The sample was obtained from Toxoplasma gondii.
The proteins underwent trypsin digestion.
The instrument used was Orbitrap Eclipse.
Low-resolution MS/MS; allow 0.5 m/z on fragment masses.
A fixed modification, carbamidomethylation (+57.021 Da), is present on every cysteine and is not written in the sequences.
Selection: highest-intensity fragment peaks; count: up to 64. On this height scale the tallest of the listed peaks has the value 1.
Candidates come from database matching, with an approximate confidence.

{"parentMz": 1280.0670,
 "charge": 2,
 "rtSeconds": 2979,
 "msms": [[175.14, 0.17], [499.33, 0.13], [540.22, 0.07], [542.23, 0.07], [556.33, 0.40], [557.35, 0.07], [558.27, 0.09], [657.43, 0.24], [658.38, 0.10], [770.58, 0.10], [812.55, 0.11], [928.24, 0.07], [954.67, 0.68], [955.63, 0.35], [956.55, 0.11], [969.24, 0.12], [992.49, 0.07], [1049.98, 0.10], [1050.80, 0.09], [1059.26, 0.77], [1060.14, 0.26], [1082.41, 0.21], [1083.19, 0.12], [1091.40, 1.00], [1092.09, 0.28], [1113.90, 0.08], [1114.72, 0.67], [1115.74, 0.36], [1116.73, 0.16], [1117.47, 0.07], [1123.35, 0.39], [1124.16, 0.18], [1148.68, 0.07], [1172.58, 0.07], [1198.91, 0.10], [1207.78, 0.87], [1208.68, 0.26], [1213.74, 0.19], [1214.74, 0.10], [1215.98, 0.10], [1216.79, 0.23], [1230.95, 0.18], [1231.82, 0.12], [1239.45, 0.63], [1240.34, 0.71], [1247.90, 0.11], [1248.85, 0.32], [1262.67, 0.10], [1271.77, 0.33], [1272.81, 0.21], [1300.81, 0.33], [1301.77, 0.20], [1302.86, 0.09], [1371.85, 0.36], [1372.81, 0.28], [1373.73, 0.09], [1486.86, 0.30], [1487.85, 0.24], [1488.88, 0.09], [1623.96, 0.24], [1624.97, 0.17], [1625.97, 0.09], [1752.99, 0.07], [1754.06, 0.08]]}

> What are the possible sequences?
  QADPM[Oxidation]M[Oxidation]TEHDASVCPSLTGPLNR | very strong

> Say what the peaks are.
175.14 y1 | 499.33 y4 | 556.33 y5 | 657.43 y6 | 770.58 y7 | 954.67 y9 | 1114.72 y10 | 1213.74 y11 | 1300.81 y12 | 1371.85 y13 | 1486.86 y14 | 1623.96 y15 | 812.55 y15^2 | 1752.99 y16 | 1123.35 y20^2 | 542.23 b5-NH3 | 557.35 y5 M+1 | 658.38 y6 M+1 | 955.63 y9 M+1 | 1115.74 y10 M+1 | 1214.74 y11 M+1 | 1301.77 y12 M+1 | 1372.81 y13 M+1 | 1487.85 y14 M+1 | 1624.97 y15 M+1 | 1754.06 y16 M+1

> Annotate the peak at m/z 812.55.
It is y15^2 at m/z 812.55: the last 15 residues (HDASVCPSLTGPLNR), charge 2+.

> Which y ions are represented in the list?
y1, y4, y5, y6, y7, y9, y10, y11, y12, y13, y14, y15, y16 and y20.

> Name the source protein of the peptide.
Uncharacterized protein (TGME49_258090, S8GBZ2), residues 737 to 759.